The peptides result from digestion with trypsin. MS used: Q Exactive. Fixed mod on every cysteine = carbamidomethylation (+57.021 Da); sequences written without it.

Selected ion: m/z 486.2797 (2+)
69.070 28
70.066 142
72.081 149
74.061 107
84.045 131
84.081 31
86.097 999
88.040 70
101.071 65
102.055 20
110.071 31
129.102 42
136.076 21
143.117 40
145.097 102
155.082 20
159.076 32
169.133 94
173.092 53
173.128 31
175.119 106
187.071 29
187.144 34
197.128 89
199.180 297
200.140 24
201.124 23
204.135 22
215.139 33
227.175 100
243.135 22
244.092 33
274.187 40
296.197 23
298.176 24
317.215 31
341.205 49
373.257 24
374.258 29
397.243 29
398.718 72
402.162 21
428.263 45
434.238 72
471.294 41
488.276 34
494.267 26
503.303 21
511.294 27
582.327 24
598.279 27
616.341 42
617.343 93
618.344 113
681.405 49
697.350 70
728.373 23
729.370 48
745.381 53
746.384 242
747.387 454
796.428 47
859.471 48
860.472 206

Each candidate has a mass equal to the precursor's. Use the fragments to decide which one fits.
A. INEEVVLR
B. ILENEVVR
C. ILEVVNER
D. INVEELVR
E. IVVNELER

The answer is ILENEVVR, option B. Ion types: b and y; matched: 1 for A, 6 for B, 4 for C, 2 for D and 1 for E.

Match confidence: very strong
Marked peaks: 72.081 = immonium V, 84.045 = immonium E-H2O, 86.097 = immonium L/I, 102.055 = immonium E, 175.119 = y1, 199.180 = a2, 227.175 = b2, 274.187 = y2, 373.257 = y3, 616.341 = y5, 745.381 = y6